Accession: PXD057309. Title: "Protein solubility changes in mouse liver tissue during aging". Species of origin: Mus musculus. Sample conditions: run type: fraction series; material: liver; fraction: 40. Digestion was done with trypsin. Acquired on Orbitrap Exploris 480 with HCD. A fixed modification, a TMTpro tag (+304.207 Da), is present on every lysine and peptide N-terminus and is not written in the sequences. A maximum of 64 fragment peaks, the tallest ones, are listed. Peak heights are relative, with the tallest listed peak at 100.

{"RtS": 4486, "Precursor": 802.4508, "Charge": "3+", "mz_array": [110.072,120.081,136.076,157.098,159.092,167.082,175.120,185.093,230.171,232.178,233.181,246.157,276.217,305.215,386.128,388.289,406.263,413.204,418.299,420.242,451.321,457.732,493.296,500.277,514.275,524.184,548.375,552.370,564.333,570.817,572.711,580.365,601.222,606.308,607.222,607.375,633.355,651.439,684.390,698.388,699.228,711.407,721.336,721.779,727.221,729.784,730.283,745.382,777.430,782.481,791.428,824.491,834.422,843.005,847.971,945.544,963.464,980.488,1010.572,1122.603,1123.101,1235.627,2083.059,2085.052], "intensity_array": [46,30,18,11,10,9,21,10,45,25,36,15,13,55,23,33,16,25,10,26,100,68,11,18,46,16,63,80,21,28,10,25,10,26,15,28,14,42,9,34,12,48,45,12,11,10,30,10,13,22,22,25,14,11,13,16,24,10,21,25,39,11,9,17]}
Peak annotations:
| m/z | ion |
|---|---|
| 451.321 | y1 |
| 580.365 | y2 |
| 711.407 | y3 |
| 824.491 | y4 |
| 1010.572 | y5 |
| 843.005 | y8^2 |
| 420.242 | b1 |
| 606.308 | b3 |
| 721.336 | b4 |
| 834.422 | b5 |
| 963.464 | b6 |
| 698.388 | b7^2 |
| 791.428 | b8^2 |
| 847.971 | b9^2 |
| 159.092 | W immonium |
| 305.215 | cleaved tag |
Proposed peptides:
  DADDLEKWIMEK - 99%
Mods: only the fixed ones
Formula: C89[13C]21H176N18[15N]6O32S
Calculated mass: 2404.3130 Da
Precursor mass error: +7.3 ppm
Matched intensity: 31%
Cleavages seen: 10 of 11
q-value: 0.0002
From protein: Spectrin alpha chain, erythrocytic 1 (Spta1, P08032)
Species: Mus musculus
Measured neutral mass: 2404.331 Da